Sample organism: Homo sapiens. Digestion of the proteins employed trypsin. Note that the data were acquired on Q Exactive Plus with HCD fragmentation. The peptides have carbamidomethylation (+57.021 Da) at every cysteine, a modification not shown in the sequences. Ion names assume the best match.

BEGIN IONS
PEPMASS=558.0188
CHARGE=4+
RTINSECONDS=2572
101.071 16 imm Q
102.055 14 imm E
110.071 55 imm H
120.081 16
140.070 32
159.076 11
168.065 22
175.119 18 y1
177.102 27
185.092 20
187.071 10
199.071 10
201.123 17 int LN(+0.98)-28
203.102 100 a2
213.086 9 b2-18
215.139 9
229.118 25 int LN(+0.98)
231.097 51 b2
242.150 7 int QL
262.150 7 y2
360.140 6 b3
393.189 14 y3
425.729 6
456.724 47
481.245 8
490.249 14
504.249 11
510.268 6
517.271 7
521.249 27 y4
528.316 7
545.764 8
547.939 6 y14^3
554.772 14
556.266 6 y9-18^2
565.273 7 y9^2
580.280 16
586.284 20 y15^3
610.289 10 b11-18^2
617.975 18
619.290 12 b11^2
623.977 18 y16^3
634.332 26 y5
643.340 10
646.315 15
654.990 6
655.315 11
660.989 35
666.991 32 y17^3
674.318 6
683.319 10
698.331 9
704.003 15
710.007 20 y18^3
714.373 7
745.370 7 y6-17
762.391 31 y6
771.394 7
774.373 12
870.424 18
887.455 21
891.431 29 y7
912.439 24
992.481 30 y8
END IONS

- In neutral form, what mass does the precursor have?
  Applying (m/z − 1.00728) × 4 yields 2228.046 Da.

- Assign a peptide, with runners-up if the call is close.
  {"TEELN(+0.98)REVAGHTEQLQMSR": "fairly confident", "TEELNR(+0.98)EVAGHTEQLQMSR": "doubtful"}

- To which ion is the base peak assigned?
  m/z 203.102 is identified as a2, representing the first 2 residues (TE), charge 1+, minus CO.

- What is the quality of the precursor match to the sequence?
  Referenced to the computed m/z of 558.0196, the error is -1.4 ppm.

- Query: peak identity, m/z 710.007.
  That's y18^3 at m/z 710.007, in other words the last 18 residues (EELNREVAGHTEQLQMSR), charge 3+.